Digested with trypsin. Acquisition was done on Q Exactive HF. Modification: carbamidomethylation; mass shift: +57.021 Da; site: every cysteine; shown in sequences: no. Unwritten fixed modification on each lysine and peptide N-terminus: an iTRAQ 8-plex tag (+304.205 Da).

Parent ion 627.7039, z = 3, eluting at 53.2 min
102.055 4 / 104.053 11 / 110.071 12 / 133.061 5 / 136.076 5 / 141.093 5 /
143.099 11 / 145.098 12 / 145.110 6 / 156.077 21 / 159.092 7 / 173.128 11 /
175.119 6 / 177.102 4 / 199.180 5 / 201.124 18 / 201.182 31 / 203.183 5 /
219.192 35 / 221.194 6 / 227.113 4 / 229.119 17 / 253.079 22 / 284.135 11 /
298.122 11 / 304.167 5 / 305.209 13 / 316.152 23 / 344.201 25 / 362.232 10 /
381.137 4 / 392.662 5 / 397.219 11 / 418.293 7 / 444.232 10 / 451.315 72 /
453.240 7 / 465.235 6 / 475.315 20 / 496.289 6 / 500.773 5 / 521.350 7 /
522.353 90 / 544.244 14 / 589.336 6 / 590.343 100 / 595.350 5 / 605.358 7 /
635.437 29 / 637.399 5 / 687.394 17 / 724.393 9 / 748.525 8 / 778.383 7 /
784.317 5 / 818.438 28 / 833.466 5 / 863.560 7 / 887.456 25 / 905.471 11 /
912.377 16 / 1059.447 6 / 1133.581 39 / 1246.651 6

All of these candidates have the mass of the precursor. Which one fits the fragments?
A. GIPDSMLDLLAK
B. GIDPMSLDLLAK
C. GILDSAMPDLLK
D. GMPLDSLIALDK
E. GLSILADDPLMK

Pick B, GIDPMSLDLLAK. Matched fragment ions of the b and y series: 11 for A, 13 for B, 3 for C, 5 for D and 3 for E.

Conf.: near certain, 99%
What each peak is:
- Imm-M, 104.053
- internal SL-CO, 173.128
- internal SL, 201.124
- internal ID, 229.119
- tag ion, 305.209
- internal SLD, 316.152
- b1, 362.232
- y1, 451.315
- b2, 475.315
- y2, 522.353
- internal PMSLD, 544.244
- y8-NH3++, 589.336
- b3, 590.343
- y3, 635.437
- b4, 687.394
- y4, 748.525
- b5, 818.438
- y5, 863.560
- b6-H2O, 887.456
- b6, 905.471
- b8, 1133.581
- b9, 1246.651